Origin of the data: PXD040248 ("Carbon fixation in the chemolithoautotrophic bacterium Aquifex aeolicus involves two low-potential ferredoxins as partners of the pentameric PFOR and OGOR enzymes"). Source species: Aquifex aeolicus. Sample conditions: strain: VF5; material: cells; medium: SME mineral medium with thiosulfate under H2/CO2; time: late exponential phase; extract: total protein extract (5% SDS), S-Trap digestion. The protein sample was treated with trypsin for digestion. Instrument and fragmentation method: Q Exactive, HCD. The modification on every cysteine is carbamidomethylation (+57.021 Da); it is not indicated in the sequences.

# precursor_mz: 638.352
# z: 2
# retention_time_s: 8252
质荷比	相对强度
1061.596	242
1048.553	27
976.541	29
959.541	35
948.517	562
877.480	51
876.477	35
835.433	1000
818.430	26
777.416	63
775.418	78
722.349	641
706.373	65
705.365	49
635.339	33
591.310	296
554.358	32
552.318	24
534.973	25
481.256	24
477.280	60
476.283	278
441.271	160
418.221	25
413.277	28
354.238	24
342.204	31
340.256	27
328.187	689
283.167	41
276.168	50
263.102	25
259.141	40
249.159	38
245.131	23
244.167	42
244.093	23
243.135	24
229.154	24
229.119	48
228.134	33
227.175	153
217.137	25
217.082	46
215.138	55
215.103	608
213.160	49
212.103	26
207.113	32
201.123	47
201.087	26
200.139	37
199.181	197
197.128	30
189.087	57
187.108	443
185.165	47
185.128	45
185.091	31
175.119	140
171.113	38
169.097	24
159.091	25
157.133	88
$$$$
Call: DVLLLMDSITR
Certainty: 0.99
Lower-ranked matches: n/a
Modifications: none
Molecular formula: C55H98N14O18S
Theoretical neutral mass: 1274.6904 Da
Matched intensity: 80%
Cleavages seen: 8 of 10
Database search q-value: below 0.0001
Precursor neutral mass: 1274.689 Da
Ion assignments: 835.43 y7+, 328.19 b3+, 722.35 y6+, 215.10 b2+, 948.52 y8+, 187.11 a2+, 591.31 y5+, 476.28 y4+, 1061.60 y9+, 199.18 internal-LL-CO, 441.27 b4+, 227.18 internal-LL, 175.12 y1+, 215.14 internal-IT, 276.17 y2+, 213.16 internal-VL, 201.12 internal-SI, 185.17 internal-VL-CO, 259.14 y2-NH3+, 554.36 b5+, 197.13 internal-IT-H2O, 413.28 a4+, 217.14 internal-LM-CO, 418.22 y7++, 245.13 internal-LM